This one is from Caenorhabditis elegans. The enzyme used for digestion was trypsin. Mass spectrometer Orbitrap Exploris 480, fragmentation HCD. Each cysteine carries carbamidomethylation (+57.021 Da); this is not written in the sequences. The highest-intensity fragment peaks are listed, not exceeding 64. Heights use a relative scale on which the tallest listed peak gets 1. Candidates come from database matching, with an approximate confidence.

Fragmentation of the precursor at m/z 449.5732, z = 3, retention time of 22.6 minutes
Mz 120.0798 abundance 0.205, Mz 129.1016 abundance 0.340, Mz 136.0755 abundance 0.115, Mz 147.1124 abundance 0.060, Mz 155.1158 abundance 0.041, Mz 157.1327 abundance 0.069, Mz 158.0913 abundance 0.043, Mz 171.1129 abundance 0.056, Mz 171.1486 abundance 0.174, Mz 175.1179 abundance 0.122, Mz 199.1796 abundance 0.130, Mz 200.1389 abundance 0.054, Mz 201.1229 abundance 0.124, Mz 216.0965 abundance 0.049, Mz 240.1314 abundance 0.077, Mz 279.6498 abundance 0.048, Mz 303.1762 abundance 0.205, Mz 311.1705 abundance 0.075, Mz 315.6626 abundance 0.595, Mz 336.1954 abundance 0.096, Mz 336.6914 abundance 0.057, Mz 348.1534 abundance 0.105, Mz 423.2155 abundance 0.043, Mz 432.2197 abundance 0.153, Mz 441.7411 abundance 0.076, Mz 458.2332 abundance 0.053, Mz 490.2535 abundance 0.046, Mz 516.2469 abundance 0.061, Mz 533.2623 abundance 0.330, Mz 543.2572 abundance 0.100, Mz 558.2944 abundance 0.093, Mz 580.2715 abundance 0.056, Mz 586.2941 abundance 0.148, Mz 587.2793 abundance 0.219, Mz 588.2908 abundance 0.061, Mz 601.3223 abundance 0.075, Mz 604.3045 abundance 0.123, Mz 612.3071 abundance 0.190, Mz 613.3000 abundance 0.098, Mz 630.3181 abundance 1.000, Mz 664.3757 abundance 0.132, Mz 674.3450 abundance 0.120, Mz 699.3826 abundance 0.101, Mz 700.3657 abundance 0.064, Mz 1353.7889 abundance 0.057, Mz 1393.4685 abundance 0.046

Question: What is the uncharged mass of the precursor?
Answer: M = (m/z − 1.00728) × 3 = 1345.698 Da.

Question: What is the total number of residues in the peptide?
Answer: 11 residues.

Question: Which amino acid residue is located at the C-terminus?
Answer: That is arginine (R).

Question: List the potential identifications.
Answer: QKFEALPTEQR, near certain, 99%

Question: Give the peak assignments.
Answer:
* 120.0798 = b2-H2O²⁺
* 158.0913 = y1-NH3
* 175.1179 = y1
* 240.1314 = b2-NH3
* 303.1762 = y2
* 315.6626 = y5²⁺
* 348.1534 = FEA internal
* 432.2197 = y3
* 516.2469 = b4-NH3
* 533.2623 = b4
* 586.2941 = b5-H2O
* 587.2793 = b5-NH3
* 604.3045 = b5
* 612.3071 = y5-H2O
* 630.3181 = y5
* 699.3826 = b6-H2O
* 700.3657 = b6-NH3

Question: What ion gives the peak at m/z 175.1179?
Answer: Identity of m/z 175.1179: y1 - the last residue (R), charge 1+.

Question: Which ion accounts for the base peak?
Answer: For m/z 630.3181, the assignment is y5: the last 5 residues (PTEQR), charge 1+.